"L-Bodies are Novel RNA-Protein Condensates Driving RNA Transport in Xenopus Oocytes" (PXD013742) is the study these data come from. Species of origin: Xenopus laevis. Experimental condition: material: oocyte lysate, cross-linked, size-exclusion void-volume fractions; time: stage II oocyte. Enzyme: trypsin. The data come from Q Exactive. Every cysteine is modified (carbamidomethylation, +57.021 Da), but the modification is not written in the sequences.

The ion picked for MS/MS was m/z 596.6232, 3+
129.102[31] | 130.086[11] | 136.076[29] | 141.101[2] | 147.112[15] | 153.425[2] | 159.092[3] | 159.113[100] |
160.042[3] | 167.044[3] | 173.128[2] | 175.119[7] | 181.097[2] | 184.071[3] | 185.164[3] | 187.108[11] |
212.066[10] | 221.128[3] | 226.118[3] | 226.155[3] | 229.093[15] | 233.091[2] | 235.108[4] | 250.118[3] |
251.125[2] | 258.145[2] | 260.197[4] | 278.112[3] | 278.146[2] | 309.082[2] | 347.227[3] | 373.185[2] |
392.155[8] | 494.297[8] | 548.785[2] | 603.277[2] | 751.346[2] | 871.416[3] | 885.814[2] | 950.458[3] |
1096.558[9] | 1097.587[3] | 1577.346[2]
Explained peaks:
| m/z | ion |
|---|---|
| 147.112 | y1 |
| 260.197 | y2 |
| 347.227 | y3 |
| 494.297 | y4 |
| 871.416 | y7 |
| 1096.558 | y9 |
| 548.785 | y9 2+ |
| 187.108 | b2 |
| 129.102 | y1-H2O |
| 130.086 | y1-NH3 |
| 159.113 | a2 |
| 226.155 | int PK |
| 229.093 | int NN |
| 235.108 | int FS |
| 250.118 | int NY-CO |
| 278.112 | int NY |
| 392.155 | int NNY |
| 603.277 | int PKDFD |
| 136.076 | imm. Y |
Call: SVNNYNPKDFDFSLK
Conf.: 99%
Next best: none
Formula: C81H118N20O26
Calculated mass: 1786.8526 Da
Precursor mass error: -2.7 ppm
Cleavages seen: 7 of 14
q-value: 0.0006
Observed mass: 1786.848 Da
Stretches of unproven order: S1-V2, N3-N6, P7-K8, D9-D11